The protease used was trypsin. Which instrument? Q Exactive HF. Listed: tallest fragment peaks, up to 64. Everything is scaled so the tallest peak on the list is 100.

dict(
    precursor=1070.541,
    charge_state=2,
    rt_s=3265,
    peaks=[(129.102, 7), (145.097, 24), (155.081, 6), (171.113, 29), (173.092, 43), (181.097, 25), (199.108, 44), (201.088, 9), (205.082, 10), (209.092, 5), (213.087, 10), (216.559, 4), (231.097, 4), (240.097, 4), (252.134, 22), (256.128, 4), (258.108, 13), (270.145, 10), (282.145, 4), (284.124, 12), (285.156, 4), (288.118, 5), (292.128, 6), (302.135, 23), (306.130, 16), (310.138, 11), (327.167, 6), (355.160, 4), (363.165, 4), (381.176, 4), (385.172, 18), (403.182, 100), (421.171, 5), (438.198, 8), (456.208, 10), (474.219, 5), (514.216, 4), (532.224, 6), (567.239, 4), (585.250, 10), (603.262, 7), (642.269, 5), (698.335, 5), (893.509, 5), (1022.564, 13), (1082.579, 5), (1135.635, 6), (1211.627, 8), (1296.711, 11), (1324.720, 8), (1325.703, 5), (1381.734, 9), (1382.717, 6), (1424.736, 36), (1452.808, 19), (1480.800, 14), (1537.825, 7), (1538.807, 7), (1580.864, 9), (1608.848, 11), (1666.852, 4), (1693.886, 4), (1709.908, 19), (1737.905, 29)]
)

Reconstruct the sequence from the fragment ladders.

Precursor m/z = 1070.541, charge = 2+, neutral mass = 2139.067 Da.

With water plus a proton (19.018) as the starting point, the y ladder from the C-terminus reads:
y(n) 205.082: +186.064 = possibly W, or A + D, or E + G (order not shown)
y(n) 306.130: +101.048 = T
y(n) 532.224: +226.094 = possibly E + P (order not shown)
y(n) 1424.736: +892.512 = an open gap
y(n) 1537.825: +113.089 = L/I
y(n) 1666.852: +129.027 = E
How far from the last y ion to MH+? 473.22 = an open gap

b-ion ladder, read starting at the N-terminus, from a single proton (1.007):
b2 173.092: +172.085 = possibly A + T (order not shown)
b3 302.135: +129.043 = E
b4 403.182: +101.047 = T
b5 474.219: +71.037 = A
b6 603.262: +129.043 = E
b(n) 1082.579: +479.317 = an open gap
b(n) 1211.627: +129.048 = E
b(n) 1324.720: +113.093 = L/I
b(n) 1381.734: +57.014 = G
b(n) 1480.800: +99.066 = V
b(n) 1608.848: +128.048 = Q
b(n) 1737.905: +129.057 = E

b 1082.579 plus y 1424.736 differs from the neutral mass plus two protons by 366.23 = an open gap
b 1737.905 plus y 306.130 differs from the neutral mass plus two protons by 97.05 = P

Combined: [gap 172.085]ETAEL[gap 366.23]ELGVQEPT[gap 186.064]. These steps give only the mass of each gap. Any L could be I.

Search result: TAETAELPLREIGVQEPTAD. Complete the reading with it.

Gap 172.085 -> TA (172.085)
Gap 366.23 -> PLR (366.238)
Gap 186.064 -> AD (186.064)
Peptide mass: 2139.070 Da (calculated).

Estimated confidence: almost certain, 99%
Assignments: [(403.182, "b4"), (199.108, "int. PT"), (173.092, "b2"), (1424.736, "y13"), (171.113, "int. IG"), (1737.905, "b16"), (181.097, "int. PT-H2O"), (145.097, "a2"), (302.135, "b3"), (252.134, "int. PTA-H2O"), (1452.808, "a14"), (1709.908, "a16"), (385.172, "b4-H2O"), (306.130, "y3"), (1480.800, "b14"), (258.108, "int. QE"), (284.124, "b3-H2O"), (1608.848, "b15"), (1296.711, "a12"), (456.208, "b5-H2O"), (270.145, "int. PTA"), (213.087, "int. ET-H2O"), (205.082, "y2"), (585.250, "b6-H2O"), (1381.734, "b13"), (1580.864, "a15"), (201.088, "int. AE"), (1211.627, "b11"), (1324.720, "b12"), (1537.825, "y14"), (603.262, "b6"), (155.081, "b2-H2O"), (532.224, "y5"), (474.219, "b5"), (288.118, "y3-H2O"), (642.269, "y6-H2O"), (1082.579, "b10"), (698.335, "b7-H2O"), (1666.852, "y15"), (240.097, "int. QE-H2O"), (355.160, "int. QEP"), (285.156, "int. GVQ"), (231.097, "int. ET"), (514.216, "y5-H2O")]